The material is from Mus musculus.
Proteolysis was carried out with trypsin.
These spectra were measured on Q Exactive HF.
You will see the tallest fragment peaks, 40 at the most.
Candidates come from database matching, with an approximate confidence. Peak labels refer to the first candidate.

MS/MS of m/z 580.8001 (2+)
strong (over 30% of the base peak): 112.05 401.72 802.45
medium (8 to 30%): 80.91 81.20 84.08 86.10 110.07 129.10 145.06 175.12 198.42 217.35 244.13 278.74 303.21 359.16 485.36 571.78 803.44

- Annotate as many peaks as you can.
  84.08 K-NH3 immonium; 145.06 b2; 175.12 y1; 244.13 b3; 303.21 y2; 359.16 b4; 401.72 y7++; 571.78 precursor-H2O++; 802.45 y7; 803.44 y7 isotope

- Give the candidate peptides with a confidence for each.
  SGVDPSVTDKR
Chance of being right: 99%

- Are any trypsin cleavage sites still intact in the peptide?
  1 found, after K10.

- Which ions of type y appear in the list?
  y1, y2 and y7.